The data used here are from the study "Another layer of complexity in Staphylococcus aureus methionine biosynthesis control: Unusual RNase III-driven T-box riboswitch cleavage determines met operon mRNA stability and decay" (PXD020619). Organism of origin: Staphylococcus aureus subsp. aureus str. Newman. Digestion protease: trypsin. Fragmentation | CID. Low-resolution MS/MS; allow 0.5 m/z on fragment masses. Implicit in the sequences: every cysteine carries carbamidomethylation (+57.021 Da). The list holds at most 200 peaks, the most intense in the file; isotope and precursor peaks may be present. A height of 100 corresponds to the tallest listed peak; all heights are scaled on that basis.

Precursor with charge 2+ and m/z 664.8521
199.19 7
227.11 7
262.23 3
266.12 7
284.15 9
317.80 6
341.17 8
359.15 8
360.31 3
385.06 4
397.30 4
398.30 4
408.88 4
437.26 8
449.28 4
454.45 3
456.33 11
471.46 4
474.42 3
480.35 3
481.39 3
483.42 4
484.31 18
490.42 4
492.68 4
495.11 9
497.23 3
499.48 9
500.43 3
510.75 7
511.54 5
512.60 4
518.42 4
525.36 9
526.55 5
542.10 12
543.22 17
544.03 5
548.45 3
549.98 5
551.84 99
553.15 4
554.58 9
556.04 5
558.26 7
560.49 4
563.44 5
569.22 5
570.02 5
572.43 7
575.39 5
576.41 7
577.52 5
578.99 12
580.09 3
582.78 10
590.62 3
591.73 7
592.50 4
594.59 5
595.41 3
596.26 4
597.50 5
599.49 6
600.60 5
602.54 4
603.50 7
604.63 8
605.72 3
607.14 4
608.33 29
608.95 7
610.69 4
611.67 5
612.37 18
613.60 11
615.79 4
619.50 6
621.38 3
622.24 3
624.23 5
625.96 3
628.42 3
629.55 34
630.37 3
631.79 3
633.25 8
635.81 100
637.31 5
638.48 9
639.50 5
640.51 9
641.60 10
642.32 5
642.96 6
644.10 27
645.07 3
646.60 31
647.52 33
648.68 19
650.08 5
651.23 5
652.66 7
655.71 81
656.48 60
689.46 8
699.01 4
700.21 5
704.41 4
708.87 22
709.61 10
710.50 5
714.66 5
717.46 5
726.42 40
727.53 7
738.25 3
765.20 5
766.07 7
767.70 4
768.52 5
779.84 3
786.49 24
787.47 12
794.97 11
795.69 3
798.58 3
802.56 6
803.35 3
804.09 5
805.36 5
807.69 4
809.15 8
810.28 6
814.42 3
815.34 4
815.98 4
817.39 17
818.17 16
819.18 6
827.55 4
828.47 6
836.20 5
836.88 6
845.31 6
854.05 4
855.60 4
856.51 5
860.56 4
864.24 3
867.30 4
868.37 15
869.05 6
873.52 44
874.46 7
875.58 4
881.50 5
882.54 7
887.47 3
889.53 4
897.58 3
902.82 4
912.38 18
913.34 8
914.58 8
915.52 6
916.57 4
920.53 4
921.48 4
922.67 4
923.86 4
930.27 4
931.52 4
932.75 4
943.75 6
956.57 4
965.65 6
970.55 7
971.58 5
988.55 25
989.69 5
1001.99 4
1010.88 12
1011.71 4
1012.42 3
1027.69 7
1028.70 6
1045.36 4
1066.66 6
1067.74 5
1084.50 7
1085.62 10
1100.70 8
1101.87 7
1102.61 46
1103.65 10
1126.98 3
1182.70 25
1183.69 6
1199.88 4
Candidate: LLNDFNQSLHK 99%
Elemental formula: C59H93N17O18; Precursor error: +0.9 ppm; Neutral mass: 1327.690 Da
Annotated peaks: y2 +HK (284.15); y3 +L (397.30); y4 +S (484.31); y5 +Q (612.37); y6 +N (726.42); y7 +F (873.52); y7++ (437.26); y8 +D (988.55); y9 +N (1102.61); y9++ (551.84); y10++ +L (608.33); b3 +LLN (341.17); b4 +D (456.33); b6 +FN (717.46); b10 (1182.70); y8-H2O (970.55); b7-NH3 (828.47); a2 (199.19); a6 (689.46); precursor-H2O++ (655.71); y6 13C (727.53); y7 13C (874.46); y8 13C (989.69); y9 13C (1103.65); b10 13C (1183.69)